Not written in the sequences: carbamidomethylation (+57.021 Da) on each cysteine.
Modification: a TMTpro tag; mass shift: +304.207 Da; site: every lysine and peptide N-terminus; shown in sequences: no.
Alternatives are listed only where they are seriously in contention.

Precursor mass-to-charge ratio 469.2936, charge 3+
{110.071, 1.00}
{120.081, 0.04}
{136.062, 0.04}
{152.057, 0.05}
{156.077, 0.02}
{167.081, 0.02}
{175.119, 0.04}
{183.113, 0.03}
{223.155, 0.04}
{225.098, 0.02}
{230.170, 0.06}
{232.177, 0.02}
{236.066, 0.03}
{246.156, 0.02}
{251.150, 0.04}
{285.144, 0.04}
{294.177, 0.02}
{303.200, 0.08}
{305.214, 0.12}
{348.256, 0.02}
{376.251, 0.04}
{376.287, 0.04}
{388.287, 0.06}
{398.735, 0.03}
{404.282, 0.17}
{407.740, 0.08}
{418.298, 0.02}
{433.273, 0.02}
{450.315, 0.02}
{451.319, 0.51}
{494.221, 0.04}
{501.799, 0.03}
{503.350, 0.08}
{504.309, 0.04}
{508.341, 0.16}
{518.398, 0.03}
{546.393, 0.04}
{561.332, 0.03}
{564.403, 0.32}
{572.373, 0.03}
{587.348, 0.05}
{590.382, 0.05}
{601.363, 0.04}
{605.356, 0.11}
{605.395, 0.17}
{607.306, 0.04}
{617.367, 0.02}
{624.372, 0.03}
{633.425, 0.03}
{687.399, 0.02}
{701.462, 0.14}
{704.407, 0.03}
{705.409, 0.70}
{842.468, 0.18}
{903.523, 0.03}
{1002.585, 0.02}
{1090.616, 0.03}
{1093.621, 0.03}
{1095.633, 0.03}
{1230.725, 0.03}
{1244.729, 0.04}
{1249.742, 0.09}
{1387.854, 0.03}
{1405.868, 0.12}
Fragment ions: 451.319 y1, 564.403 y2, 701.462 y3, 903.523 y5, 1002.585 y6, 501.799 y6 2+, 404.282 b1, 503.350 b2, 590.382 b3, 705.409 b4, 842.468 b5, 546.393 y2-H2O, 572.373 b3-H2O, 687.399 b4-H2O, 376.287 a1, 1405.868 parent, 223.155 HL-CO internal, 251.150 HL internal, 110.071 H immonium, 305.214 intact tag
Candidate: VVSDHLK
Confidence: confident, 99%
PTMs: only the fixed ones
Calculated monoisotopic mass: 1404.8586 Da
Precursor mass error: +0.3 ppm
Bond coverage: 6 of 6
Protein match: Protein phosphatase 1E (Ppm1e, Q80Z30)
Residues: 446-452
Measured neutral mass: 1404.859 Da
Residues whose order the peaks leave open: none

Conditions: Taxon: Rattus norvegicus. The proteins were cleaved with trypsin. Data acquired on Q Exactive HF.